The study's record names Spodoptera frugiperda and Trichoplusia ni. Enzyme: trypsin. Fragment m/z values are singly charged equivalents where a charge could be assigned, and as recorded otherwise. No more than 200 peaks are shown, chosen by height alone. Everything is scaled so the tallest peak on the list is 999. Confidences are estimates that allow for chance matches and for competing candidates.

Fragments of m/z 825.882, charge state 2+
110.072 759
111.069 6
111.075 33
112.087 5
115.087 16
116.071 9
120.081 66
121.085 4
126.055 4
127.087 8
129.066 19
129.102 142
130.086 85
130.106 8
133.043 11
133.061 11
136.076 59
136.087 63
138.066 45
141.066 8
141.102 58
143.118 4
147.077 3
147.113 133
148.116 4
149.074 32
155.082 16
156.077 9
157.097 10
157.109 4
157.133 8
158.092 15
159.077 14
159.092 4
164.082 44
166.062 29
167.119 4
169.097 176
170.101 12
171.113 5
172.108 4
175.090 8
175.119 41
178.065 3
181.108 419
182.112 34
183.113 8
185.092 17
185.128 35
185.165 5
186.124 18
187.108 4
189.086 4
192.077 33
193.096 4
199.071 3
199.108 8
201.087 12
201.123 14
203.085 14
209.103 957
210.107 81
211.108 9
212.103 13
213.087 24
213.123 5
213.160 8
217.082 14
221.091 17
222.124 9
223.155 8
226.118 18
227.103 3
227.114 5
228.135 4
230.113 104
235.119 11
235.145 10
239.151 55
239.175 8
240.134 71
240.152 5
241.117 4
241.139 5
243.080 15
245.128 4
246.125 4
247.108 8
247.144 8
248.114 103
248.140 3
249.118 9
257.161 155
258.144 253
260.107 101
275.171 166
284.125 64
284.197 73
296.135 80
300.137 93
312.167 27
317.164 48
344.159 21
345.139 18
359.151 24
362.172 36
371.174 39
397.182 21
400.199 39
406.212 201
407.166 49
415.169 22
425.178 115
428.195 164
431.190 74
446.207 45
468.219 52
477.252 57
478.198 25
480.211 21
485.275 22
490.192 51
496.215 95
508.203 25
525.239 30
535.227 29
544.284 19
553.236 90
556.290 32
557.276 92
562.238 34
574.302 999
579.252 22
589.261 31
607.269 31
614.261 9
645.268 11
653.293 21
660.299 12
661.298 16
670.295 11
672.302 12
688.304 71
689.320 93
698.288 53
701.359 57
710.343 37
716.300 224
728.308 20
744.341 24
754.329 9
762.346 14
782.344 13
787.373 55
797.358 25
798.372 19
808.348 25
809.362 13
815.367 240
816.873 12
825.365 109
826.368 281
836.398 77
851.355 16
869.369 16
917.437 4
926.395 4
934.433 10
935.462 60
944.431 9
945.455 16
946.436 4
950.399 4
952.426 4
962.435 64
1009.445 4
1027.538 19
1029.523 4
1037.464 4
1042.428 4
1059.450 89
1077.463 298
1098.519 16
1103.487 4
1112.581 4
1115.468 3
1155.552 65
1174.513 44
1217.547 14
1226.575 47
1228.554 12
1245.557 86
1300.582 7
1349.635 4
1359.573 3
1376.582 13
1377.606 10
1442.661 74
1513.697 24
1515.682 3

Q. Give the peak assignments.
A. 147.113 (y1 +K); 275.171 (y2 +Q); 406.212 (y3 +M); 477.252 (y4 +A); 574.302 (y5 +P); 836.398 (y7 +FD); 935.462 (y8 +V); 1098.519 (y9 +Y); 1155.552 (y10 +G); 1442.661 (y13 +SEA); 1513.697 (y14 +A); 209.103 (b2 +HA); 296.135 (b3 +S); 425.178 (b4 +E); 496.215 (b5 +A); 553.236 (b6 +G); 716.300 (b7 +Y); 815.367 (b8 +V); 962.435 (b9 +F); 1077.463 (b10 +D); 1174.513 (b11 +P); 1245.557 (b12 +A); 1376.582 (b13 +M); 129.102 (y1-H2O); 130.086 (y1-NH3); 257.161 (y2-H2O); 258.144 (y2-NH3); 557.276 (y5-NH3); 672.302 (y6-NH3); 407.166 (b4-H2O); 535.227 (b6-H2O); 698.288 (b7-H2O); 797.358 (b8-H2O); 944.431 (b9-H2O); 1059.450 (b10-H2O); 181.108 (a2); 397.182 (a4); 468.219 (a5); 525.239 (a6); 688.304 (a7); 787.373 (a8); 816.873 (parent-H2O^2); 129.066 (internal AG); 141.066 (internal AS-H2O); 141.102 (internal PA-CO); 159.077 (internal AS); 169.097 (internal PA); 175.090 (internal AM-CO); 185.092 (internal DP-CO); 189.086 (internal SE-CO); 193.096 (internal GY-CO); 199.071 (internal SE-H2O); 201.087 (internal EA); 203.085 (internal AM); 213.087 (internal DP); 217.082 (internal SE); 221.091 (internal GY); 247.144 (internal VF); 260.107 (internal MQ); 284.125 (internal DPA); 300.137 (internal PAM); 345.139 (internal SEAG); 362.172 (internal VFD); 428.195 (internal PAMQ); 431.190 (internal FDPA); 110.072 (immonium H); 120.081 (immonium F); 136.076 (immonium Y); 111.075 (immonium H iso1); 121.085 (immonium F iso1); 130.106 (y1-H2O iso1); 148.116 (y1 iso1); 170.101 (internal PA iso1); 182.112 (a2 iso1); 210.107 (b2 iso1); 211.108 (b2 iso2)

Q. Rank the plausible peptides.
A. HASEAGYVFDPAMQK
Match confidence: 0.99

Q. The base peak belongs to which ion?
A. You are looking at y5 at m/z 574.302, which corresponds to the last 5 residues (PAMQK), charge 1+.